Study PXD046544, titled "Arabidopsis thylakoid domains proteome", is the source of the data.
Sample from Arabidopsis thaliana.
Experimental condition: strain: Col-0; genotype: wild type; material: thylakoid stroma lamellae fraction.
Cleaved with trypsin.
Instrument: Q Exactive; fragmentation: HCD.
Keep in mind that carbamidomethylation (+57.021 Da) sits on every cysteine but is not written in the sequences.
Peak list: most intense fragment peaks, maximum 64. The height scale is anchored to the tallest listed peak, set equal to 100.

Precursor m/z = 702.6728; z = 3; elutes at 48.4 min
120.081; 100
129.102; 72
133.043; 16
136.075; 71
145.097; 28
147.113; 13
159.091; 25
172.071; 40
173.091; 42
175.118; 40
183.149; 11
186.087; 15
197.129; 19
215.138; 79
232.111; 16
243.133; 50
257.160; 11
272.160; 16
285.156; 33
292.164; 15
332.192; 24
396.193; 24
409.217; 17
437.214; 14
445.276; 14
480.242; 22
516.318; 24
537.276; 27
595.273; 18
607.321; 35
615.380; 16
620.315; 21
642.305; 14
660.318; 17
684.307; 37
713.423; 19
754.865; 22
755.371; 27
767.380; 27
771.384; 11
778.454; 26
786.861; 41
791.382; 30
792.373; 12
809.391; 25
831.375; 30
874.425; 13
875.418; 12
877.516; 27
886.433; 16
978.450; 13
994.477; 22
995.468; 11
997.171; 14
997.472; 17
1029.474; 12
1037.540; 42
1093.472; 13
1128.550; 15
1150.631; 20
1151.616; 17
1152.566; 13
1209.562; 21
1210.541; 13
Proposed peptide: LEYKPGPLDDFFM[Oxidation]QSFR
Match probability: 99%
Chemical formula: C98H140N22O28S; Calculated monoisotopic mass: 2104.9928 Da; Mass error: +1.8 ppm; Intensity explained: 39%; Order not shown by the fragments: L1-E2, Y3-K4, P5-D9, S15-F16
Annotation:
ion	m/z
y(1) +R	175.118
y(3) +SF	409.217
y(4) +Q	537.276
y(5) +M[Oxidation]	684.307
y(6) +F	831.375
y(7) +F	978.450
y(8) +D	1093.472
y(13)^2+	786.861
b(2) +LE	243.133
b(10)	1128.550
y(5)-64	620.315
y(6)-64	767.380
y(8)-64	1029.474
a(2)	215.138
internal PGPLD	480.242
internal PGPLDD	595.273
immonium F	120.081
immonium Y	136.075